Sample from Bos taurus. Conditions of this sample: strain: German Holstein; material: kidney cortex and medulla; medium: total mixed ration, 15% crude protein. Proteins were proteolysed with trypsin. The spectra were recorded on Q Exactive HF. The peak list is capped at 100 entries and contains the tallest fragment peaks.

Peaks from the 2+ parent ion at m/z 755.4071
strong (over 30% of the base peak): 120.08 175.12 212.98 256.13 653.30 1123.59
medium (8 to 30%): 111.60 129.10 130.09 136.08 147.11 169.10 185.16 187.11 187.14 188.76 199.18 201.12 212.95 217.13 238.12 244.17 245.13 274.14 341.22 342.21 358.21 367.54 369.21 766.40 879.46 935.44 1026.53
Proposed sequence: VSSLPFLLPYW[Dioxidation]R 0.85 / anything else 0.15
Calculated mass: 1508.8028 Da
Matched intensity: 71%
Bond coverage: 8 of 11
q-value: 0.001
Protein's organism: Bos taurus
Fragment matches: Imm-F 120.08, Imm-Y 136.08, b2-H2O 169.10, y1 175.12, b2 187.11, int SL 201.12, int PF-CO 217.13, int PF 245.13, b3-H2O 256.13, b3 274.14, int LPF 358.21, b4-H2O 369.21, y4 653.30, y5 766.40, y6 879.46, y7 1026.53, y8 1123.59